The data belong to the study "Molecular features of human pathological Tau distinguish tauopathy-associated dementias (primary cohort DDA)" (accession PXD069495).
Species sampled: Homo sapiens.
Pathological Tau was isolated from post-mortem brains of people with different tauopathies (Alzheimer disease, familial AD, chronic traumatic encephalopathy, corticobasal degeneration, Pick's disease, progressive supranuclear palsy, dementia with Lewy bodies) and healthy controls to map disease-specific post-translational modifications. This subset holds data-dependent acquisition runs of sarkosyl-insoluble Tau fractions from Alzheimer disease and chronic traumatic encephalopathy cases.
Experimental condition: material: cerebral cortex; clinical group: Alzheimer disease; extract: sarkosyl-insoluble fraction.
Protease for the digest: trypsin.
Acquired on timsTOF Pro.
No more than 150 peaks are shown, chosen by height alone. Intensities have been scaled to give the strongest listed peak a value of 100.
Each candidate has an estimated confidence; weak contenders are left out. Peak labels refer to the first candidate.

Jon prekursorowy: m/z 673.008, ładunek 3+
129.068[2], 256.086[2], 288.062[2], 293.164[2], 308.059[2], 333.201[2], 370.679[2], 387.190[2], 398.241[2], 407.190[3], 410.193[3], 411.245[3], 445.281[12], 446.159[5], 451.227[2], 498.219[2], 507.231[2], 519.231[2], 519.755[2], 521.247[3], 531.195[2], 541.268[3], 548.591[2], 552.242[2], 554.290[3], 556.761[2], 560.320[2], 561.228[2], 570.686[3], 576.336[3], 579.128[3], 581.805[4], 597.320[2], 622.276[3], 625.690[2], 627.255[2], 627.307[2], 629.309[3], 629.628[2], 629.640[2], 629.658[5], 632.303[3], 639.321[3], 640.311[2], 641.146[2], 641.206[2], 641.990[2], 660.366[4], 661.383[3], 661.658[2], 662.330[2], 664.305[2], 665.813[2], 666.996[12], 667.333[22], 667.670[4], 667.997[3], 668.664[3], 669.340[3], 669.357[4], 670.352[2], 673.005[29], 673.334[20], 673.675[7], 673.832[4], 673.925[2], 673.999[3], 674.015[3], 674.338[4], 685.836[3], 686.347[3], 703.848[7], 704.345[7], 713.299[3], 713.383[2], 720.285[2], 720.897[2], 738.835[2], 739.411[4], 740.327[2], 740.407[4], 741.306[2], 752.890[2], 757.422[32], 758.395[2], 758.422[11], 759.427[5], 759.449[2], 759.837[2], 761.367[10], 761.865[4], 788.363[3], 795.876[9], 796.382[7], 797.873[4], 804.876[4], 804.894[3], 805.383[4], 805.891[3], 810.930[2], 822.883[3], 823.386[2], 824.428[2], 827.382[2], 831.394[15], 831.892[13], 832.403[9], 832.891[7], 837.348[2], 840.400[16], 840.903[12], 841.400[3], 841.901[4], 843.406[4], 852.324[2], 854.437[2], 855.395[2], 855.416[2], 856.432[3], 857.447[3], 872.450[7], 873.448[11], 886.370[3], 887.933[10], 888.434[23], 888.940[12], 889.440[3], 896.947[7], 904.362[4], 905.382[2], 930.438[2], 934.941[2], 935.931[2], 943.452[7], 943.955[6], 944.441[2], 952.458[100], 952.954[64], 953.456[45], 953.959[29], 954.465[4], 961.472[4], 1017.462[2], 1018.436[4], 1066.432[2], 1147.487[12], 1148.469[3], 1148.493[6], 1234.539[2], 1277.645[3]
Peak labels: [(445.28, "y4"), (660.37, "y6"), (757.42, "y7"), (872.45, "y8"), (1277.65, "y11"), (639.32, "y11^2"), (703.85, "y12^2"), (761.37, "y13^2"), (804.88, "y14^2"), (840.40, "y15^2"), (896.95, "y16^2"), (952.46, "y17^2"), (1017.46, "b9"), (843.41, "b15^2"), (935.93, "b17^2"), (739.41, "y7-18"), (854.44, "y8-18"), (855.42, "y8-17"), (795.88, "y14-18^2"), (831.39, "y15-18^2"), (887.93, "y16-18^2"), (888.43, "y16-17^2"), (943.45, "y17-18^2"), (837.35, "b8-17"), (622.28, "b11-17^2"), (667.00, "precursor-18^3"), (667.33, "precursor-17^3"), (673.01, "precursor^3"), (387.19, "internal-IASD"), (407.19, "internal-YKD"), (554.29, "internal-PTNLQ"), (667.67, "precursor-17^3 M+1"), (673.33, "precursor^3 M+1"), (704.35, "y12^2 M+1"), (758.42, "y7 M+1"), (759.43, "y7 M+2"), (761.87, "y13^2 M+1"), (796.38, "y14-18^2 M+1"), (805.38, "y14^2 M+1"), (805.89, "y14^2 M+2"), (831.89, "y15-18^2 M+1"), (840.90, "y15^2 M+1"), (841.40, "y15^2 M+2"), (841.90, "y15^2 M+3"), (888.94, "y16-17^2 M+1"), (889.44, "y16-17^2 M+2"), (943.96, "y17-18^2 M+1"), (952.95, "y17^2 M+1"), (953.46, "y17^2 M+2"), (953.96, "y17^2 M+3")]
Rank 1: LQ[-17.0265]IASDENYKDPTNLQGK
Estimated confidence: 0.70
Alternative assignments: none